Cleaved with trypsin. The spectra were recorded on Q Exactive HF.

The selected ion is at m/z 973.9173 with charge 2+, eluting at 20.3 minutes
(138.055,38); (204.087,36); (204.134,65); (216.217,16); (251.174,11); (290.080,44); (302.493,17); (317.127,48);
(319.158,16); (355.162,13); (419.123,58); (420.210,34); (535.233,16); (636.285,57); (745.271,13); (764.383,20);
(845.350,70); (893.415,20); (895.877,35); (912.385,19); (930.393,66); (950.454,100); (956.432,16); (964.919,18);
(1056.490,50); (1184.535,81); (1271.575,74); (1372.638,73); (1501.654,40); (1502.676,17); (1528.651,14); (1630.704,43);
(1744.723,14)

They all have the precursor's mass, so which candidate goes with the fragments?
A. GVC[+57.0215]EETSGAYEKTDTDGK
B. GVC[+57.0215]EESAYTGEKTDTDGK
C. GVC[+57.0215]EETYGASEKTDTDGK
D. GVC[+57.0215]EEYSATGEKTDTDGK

Chosen: A (GVC[+57.0215]EETSGAYEKTDTDGK). Matched b and y ion counts: 15 for A, 13 for B, 13 for C and 13 for D.

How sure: 0.99
Labelled peaks: y2 = 204.134, y3 = 319.158, y4 = 420.210, y5 = 535.233, y6 = 636.285, y7 = 764.383, y8 = 893.415, y9 = 1056.490, y11 = 1184.535, y12 = 1271.575, y13 = 1372.638, y14 = 1501.654, y15 = 1630.704, y16(2+) = 895.877, b3 = 317.127, b7-H2O = 745.271, p-H2O(2+) = 964.919, int. C[+57.0215]E = 290.080, int. C[+57.0215]EE = 419.123